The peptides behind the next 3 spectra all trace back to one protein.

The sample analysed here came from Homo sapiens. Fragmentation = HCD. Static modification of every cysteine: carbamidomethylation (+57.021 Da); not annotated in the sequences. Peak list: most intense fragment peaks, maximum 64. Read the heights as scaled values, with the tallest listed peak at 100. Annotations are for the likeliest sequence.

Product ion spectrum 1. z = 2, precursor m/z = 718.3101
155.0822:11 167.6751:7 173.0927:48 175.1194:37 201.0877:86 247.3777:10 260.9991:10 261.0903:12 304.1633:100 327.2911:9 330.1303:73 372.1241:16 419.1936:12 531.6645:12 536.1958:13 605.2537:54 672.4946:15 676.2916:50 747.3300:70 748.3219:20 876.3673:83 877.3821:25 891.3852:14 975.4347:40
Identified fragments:
| m/z | ion |
|---|---|
| 175.12 | y1 |
| 304.16 | y2 |
| 419.19 | y3 |
| 605.25 | y5 |
| 676.29 | y6 |
| 747.33 | y7 |
| 876.37 | y8 |
| 975.43 | y9 |
| 201.09 | b2 |
| 330.13 | b3 |
| 173.09 | a2 |
| 261.09 | int. EM |
Ranked matches:
#1 AEEMVEAAGEDER (prob. 99%)

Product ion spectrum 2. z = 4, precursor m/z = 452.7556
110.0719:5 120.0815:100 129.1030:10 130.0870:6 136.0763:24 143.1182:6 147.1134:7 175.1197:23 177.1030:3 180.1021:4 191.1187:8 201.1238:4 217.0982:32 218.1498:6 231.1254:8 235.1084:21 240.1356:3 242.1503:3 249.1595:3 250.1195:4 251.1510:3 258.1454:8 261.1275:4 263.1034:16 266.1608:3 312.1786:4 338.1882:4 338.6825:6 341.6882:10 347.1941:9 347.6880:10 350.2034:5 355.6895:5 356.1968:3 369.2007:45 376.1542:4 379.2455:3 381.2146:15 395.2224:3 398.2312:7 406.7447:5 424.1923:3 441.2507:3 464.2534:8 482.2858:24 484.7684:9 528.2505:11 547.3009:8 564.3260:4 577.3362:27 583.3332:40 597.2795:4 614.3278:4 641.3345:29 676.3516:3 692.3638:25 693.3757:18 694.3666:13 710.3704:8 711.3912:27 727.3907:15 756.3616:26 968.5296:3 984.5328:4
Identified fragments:
| m/z | ion |
|---|---|
| 175.12 | y1 |
| 312.18 | y2 |
| 369.20 | y3 |
| 482.29 | y4 |
| 583.33 | y5 |
| 711.39 | y6 |
| 356.20 | y6^2 |
| 441.25 | y8^2 |
| 968.53 | y9 |
| 484.77 | y9^2 |
| 266.16 | b2 |
| 379.25 | b3 |
| 564.33 | b5 |
| 727.39 | b6 |
| 464.25 | b8^2 |
| 984.53 | b9 |
| 693.38 | y6-H2O |
| 694.37 | y6-NH3 |
| 347.19 | y6-H2O^2 |
| 347.69 | y6-NH3^2 |
| 614.33 | y11-NH3^2 |
| 547.30 | b5-NH3 |
| 710.37 | b6-NH3 |
| 355.69 | b6-NH3^2 |
| 201.12 | int. IS |
| 240.14 | int. ISG-H2O |
| 242.15 | int. IQ |
| 251.15 | int. HI |
| 258.15 | int. ISG |
| 110.07 | imm H |
| 136.08 | imm Y |
Ranked matches:
#1 KHIANYISGIQTIGHR (prob. 99%)

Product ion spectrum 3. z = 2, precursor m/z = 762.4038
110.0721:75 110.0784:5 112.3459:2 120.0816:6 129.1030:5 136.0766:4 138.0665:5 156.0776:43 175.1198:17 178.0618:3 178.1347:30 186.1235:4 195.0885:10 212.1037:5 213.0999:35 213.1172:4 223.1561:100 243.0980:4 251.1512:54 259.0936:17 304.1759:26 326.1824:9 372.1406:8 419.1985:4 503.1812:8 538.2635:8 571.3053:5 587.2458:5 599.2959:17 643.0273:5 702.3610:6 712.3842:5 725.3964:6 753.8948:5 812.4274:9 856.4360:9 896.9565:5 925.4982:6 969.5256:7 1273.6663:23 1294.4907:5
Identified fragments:
| m/z | ion |
|---|---|
| 156.08 | y1 |
| 213.10 | y2 |
| 326.18 | y3 |
| 725.40 | y7 |
| 812.43 | y8 |
| 925.50 | y9 |
| 1273.67 | y12 |
| 251.15 | b2 |
| 599.30 | b5 |
| 712.38 | b6 |
| 856.44 | b8 |
| 969.53 | b9 |
| 138.07 | y1-H2O |
| 195.09 | y2-H2O |
| 538.26 | y5-NH3 |
| 304.18 | b3-H2O |
| 419.20 | b4-NH3 |
| 223.16 | a2 |
| 571.31 | a5 |
| 753.89 | prec-NH3^2 |
| 110.07 | imm H |
| 136.08 | imm Y |
Ranked matches:
#1 HIANYISGIQTIGH (prob. 99%)

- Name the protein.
  Splicing factor 3B subunit 3 (SF3B3, Q15393).

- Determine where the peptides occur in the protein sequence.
  AEEMVEAAGEDER (820-832), KHIANYISGIQTIGHR (984-999), HIANYISGIQTIGH (985-998).

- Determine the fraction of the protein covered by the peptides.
  29 of 1217 residues, which is 2%.